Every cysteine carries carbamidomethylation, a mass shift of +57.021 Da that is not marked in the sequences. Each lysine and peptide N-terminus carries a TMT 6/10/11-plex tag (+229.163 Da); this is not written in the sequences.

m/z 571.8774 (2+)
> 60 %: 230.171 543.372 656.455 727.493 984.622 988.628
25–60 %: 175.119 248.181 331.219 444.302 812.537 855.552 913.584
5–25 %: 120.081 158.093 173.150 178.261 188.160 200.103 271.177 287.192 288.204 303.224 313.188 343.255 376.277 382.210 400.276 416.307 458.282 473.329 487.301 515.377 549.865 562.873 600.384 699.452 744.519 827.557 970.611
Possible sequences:
- TLVLAQIR (99%)
Calculated monoisotopic mass: 1141.7386 Da; Error: +1.5 ppm; Share of listed intensity explained: 65%; Backbone bonds with an ion: 7 of 7; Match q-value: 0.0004; Source protein: Elongator complex protein 1 (Elp1, G3H9F5); Taxon: Cricetulus griseus; Neutral mass: 1141.740 Da
Fragment matches: b3 543.372 | b4 656.455 | tag ion 230.171 | b5 727.493 | y1 175.119 | b2 444.302 | y7 812.537 | b6 855.552 | b1 331.219 | y6 699.452 | y5 600.384 | y2-NH3 271.177 | y1-NH3 158.093 | a1 303.224 | y4 487.301 | int. LAQ 313.188 | a3 515.377 | int. AQ 200.103 | y2 288.204 | a6 827.557 | a2 416.307 | precursor-H2O(2+) 562.873

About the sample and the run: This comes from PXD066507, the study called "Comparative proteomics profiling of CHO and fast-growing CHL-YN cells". Derived from Cricetulus griseus. Conditions of this sample: tmt channels: CHO-K1-IgG cells, CHL-YN-IgG cells, lung tissue (triplicates); fraction: 24. Proteins were proteolysed with trypsin. Acquired on Orbitrap Fusion Lumos with HCD.